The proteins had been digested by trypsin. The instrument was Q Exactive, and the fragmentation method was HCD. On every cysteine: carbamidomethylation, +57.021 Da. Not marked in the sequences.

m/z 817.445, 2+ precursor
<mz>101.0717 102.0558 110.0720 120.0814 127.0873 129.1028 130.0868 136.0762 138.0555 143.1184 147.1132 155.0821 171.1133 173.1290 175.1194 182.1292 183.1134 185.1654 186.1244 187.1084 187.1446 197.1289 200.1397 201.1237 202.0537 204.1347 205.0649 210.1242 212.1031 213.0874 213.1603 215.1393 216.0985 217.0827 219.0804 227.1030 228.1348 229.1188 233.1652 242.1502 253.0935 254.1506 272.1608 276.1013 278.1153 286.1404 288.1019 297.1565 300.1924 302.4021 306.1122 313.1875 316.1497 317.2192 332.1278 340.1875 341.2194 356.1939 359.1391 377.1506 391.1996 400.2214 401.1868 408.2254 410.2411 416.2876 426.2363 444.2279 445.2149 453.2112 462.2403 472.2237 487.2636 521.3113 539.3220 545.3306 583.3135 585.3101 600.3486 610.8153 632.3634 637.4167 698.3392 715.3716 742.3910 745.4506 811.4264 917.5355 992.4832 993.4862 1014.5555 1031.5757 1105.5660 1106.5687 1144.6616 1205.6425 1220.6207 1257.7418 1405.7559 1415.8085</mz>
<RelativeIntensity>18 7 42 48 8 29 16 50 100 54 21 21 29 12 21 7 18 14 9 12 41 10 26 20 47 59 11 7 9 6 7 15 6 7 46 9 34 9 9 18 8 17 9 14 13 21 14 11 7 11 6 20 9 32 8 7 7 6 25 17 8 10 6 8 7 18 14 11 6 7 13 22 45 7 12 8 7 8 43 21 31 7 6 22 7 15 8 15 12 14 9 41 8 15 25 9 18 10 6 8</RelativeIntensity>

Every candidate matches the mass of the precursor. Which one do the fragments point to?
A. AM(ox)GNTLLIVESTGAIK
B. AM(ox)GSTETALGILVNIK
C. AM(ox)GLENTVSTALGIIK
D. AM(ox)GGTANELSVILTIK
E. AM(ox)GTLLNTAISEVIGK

Choice E, AM(ox)GTLLNTAISEVIGK. Ion types: b and y; matched: 5 for A, 4 for B, 4 for C, 4 for D and 15 for E.

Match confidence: 99%
Matched peaks:
y1 147.1132
y2 204.1347
y3 317.2192
y4 416.2876
y5 545.3306
y6 632.3634
y7 745.4506
y9 917.5355
y10 1031.5757
y11 1144.6616
y12 1257.7418
y14 1415.8085
b2 219.0804
b3 276.1013
b4 377.1506
y1-H2O 129.1028
y1-NH3 130.0868
y2-H2O 186.1244
y2-NH3 187.1084
y3-NH3 300.1924
y10-NH3 1014.5555
b2-CH4SO 155.0821
b3-CH4SO 212.1031
b4-H2O 359.1391
b5-CH4SO 426.2363
b5-H2O 472.2237
b6-CH4SO 539.3220
b6-H2O 585.3101
int(GTL-H2O) 254.1506
int(GTL) 272.1608
int(M(ox)GT-H2O) 288.1019
int(M(ox)GT) 306.1122
int(SEV) 316.1497
int(LLN) 341.2194
int(LNTA) 400.2214
immonium E 102.0558